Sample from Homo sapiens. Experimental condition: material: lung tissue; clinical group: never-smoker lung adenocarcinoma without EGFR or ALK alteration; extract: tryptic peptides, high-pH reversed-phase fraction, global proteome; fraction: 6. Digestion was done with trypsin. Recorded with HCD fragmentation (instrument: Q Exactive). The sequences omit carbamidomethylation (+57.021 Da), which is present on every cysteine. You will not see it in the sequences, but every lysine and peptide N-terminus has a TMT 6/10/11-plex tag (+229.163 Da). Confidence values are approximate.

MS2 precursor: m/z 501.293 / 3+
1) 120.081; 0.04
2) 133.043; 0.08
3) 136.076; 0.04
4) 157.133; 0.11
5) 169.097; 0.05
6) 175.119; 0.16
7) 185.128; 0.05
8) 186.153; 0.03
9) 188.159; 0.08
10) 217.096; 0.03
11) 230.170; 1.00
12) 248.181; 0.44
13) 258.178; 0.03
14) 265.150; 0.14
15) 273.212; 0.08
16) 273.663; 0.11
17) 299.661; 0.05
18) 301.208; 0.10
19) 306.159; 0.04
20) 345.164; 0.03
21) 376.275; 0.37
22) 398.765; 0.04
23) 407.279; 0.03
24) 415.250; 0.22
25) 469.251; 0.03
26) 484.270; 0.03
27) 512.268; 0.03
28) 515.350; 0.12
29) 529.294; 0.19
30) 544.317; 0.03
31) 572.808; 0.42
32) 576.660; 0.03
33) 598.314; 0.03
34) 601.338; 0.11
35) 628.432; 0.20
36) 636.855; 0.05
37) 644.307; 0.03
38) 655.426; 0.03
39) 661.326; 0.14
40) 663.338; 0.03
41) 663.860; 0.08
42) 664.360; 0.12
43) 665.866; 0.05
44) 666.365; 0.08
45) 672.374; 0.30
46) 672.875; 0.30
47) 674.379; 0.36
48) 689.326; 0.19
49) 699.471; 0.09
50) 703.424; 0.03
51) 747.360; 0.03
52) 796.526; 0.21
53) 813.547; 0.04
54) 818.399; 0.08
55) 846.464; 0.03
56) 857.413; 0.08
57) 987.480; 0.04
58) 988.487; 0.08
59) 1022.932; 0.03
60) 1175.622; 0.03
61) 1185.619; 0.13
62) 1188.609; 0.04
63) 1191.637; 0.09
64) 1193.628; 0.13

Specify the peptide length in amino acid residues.
Residue count: 9.

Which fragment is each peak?
376.275: y1+
813.547: y5+
407.279: y5++
544.317: y7++
601.338: y8++
301.208: b1+
415.250: b2+
529.294: b3+
689.326: b4+
857.413: b6+
515.350: y2-NH3+
258.178: y2-NH3++
628.432: y3-NH3+
699.471: y4-NH3+
796.526: y5-NH3+
398.765: y5-NH3++
512.268: b3-NH3+
273.212: a1+
661.326: a4+
133.043: imm C(cam)
230.170: cleaved tag

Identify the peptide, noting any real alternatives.
ANNCPALRK (confident, 99%)

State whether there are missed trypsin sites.
n = 1; after R8.

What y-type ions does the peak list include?
y1, y5, y7 and y8.